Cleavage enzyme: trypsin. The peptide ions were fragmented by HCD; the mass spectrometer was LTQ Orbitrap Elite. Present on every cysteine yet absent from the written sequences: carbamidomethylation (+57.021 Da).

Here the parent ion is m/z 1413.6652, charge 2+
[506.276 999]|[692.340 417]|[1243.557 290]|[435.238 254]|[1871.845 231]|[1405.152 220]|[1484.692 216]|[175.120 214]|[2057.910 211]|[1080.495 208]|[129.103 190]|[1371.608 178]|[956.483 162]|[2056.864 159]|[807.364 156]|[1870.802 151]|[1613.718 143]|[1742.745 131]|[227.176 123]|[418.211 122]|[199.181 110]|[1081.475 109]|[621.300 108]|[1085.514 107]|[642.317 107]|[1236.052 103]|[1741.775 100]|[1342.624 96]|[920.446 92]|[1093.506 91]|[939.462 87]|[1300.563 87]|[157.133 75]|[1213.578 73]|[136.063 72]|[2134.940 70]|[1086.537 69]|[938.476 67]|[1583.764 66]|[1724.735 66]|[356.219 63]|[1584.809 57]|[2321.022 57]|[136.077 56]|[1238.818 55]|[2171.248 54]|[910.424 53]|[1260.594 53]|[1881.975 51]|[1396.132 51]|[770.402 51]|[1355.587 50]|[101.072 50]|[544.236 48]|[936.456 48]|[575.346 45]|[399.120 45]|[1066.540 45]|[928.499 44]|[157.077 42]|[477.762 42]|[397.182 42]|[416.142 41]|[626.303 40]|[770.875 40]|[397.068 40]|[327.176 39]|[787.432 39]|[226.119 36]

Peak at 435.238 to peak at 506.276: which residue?
The distance between the peaks is 71.038, which fits the residue mass of alanine (A), 71.037.

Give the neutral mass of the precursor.
Multiplying (m/z − 1.00728) by 2 gives a neutral mass of 2825.316 Da.

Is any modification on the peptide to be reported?
No, none.

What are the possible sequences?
{"LLENGDKWEQELQYCIDADAPYR": "99%"}

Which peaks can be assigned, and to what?
Imm-Q = 101.072, Imm-Y = 136.077, y1 = 175.120, a2 = 199.181, b2 = 227.176, b3 = 356.219, ENGD internal = 416.142, y3-NH3 = 418.211, y3 = 435.238, y4 = 506.276, y5 = 621.300, b6 = 642.317, y6 = 692.340, b7 = 770.402, y7 = 807.364, y8 = 920.446, b8-H2O = 938.476, b8-NH3 = 939.462, b8 = 956.483, y9 = 1080.495, b9 = 1085.514, b10 = 1213.578, y20^2 = 1236.052, y10 = 1243.557, y21^2 = 1300.563, b11 = 1342.624, y11 = 1371.608, parent-NH3^2 = 1405.152, y12 = 1484.692, b13 = 1583.764, y13 = 1613.718, y14-NH3 = 1724.735, y14 = 1741.775, y15 = 1870.802, b17 = 2134.940, b19 = 2321.022

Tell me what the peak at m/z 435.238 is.
That's y3 at m/z 435.238, in other words the last 3 residues (PYR), charge 1+.

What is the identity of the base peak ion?
The ion y4 gives the peak at m/z 506.276; it corresponds to the last 4 residues (APYR), charge 1+.